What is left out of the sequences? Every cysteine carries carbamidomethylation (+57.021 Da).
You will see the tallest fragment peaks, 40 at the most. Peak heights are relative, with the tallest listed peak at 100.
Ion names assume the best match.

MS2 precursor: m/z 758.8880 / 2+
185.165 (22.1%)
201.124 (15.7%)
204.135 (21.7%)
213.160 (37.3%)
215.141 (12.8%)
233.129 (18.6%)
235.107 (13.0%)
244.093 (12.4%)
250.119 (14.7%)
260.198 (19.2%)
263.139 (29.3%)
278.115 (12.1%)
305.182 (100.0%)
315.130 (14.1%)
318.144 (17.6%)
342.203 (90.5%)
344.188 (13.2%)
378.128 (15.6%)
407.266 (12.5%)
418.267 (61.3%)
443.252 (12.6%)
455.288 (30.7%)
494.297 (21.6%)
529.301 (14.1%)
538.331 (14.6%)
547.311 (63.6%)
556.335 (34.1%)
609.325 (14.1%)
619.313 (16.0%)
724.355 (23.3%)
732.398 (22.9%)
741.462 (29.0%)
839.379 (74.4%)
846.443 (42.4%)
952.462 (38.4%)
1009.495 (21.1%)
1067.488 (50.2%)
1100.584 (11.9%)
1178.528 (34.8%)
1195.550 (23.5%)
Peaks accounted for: none
ID: no reliable match
Neutral mass: 1515.761 Da

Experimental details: Sample details: organism: Plasmodium falciparum; strain: NF54; extract: streptavidin pull-down of biotinylated proteins; method: nanoLC-MS/MS Orbitrap Exploris 480 DDA positive mode. Digestion of the proteins employed trypsin. Frag. method: HCD.